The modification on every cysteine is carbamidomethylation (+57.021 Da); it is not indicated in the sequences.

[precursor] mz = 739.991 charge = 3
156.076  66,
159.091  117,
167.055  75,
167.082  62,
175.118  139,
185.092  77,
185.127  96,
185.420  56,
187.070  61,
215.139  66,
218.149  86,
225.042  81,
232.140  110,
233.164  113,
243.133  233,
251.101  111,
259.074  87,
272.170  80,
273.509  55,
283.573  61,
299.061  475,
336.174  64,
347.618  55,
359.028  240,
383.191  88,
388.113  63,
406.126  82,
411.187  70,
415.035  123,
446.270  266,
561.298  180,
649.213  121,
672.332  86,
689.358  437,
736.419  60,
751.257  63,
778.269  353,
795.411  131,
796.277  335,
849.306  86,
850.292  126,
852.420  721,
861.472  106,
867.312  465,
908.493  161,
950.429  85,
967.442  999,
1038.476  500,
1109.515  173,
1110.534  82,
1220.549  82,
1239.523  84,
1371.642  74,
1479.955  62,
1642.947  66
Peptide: EM[Oxidation]EENFALEAAN[Deamidated]YQDTIGR (prob. 99%)
PTMs: oxidation on M2 and deamidation on N12; Formula: C93H140N24O37S; Theoretical neutral mass: 2216.9532 Da; Intensity explained: 66%; Bond coverage: 13 of 18; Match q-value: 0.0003; Source protein: Vimentin (Vim, P31000); Protein positions: 346-364; Species: Rattus norvegicus
Ions assigned:
* 175.12 = y1
* 232.14 = y2
* 446.27 = y4
* 561.30 = y5
* 689.36 = y6
* 852.42 = y7
* 967.44 = y8
* 1038.48 = y9
* 1109.52 = y10
* 406.13 = b3
* 649.21 = b5
* 796.28 = b6
* 867.31 = b7
* 672.33 = y6-NH3
* 336.17 = y6-H2O++
* 1220.55 = y11-H2O
* 259.07 = b2-H2O
* 388.11 = b3-H2O
* 778.27 = b6-H2O
* 849.31 = b7-H2O
* 850.29 = b7-NH3
* 185.13 = AL internal
* 187.07 = AN[Deamidated] internal
* 215.14 = TI internal
* 243.13 = LE internal

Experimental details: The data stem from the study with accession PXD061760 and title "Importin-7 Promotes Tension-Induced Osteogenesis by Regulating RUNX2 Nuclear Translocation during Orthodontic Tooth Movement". Sample origin: Rattus norvegicus. Conditions of this sample: material: bone marrow mesenchymal stem cells (lysate); pull-down: anti-IPO7 antibody; extract: immunoprecipitate. The peptides come from proteins digested with trypsin. Mass spectrometer: Q Exactive. Fragments with a clear isotope pattern were recalculated as singly charged ions.